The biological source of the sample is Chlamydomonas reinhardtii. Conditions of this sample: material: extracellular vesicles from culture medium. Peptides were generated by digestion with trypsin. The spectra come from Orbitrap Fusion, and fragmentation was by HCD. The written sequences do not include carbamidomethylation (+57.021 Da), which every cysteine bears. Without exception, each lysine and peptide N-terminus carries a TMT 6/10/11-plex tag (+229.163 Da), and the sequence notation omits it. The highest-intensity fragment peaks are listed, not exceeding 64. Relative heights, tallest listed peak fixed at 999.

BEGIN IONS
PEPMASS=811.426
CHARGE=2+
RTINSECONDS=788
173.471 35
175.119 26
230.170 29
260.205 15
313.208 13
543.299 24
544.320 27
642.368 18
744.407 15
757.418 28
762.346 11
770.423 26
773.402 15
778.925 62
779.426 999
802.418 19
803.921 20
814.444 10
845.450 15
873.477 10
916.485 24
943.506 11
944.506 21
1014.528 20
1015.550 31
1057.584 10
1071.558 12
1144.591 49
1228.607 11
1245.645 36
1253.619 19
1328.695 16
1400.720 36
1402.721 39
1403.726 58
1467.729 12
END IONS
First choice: M(ox)TEVATAEGVNVR
Certainty: highly likely
Modifications: oxidation on M1
Chemical formula: C64[13C]4H117N18[15N]O24S
Calculated mass: 1620.8344 Da
Matched intensity: 74%
Cleavages seen: 8 of 12
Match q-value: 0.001
Organism: Chlamydomonas reinhardtii
Annotation:
| m/z | ion |
|---|---|
| 175.119 | y(1)+ |
| 230.170 | intact tag |
| 543.299 | b(3)-CH4SO+ |
| 544.320 | y(5)+ |
| 642.368 | b(4)-CH4SO+ |
| 744.407 | y(7)+ |
| 779.426 | parent-CH4SO++ |
| 802.418 | parent-H2O++ |
| 845.450 | y(8)+ |
| 916.485 | y(9)+ |
| 1014.528 | b(8)-CH4SO+ |
| 1015.550 | y(10)+ |
| 1071.558 | b(9)-CH4SO+ |
| 1144.591 | y(11)+ |
| 1228.607 | y(12)-NH3+ |
| 1245.645 | y(12)+ |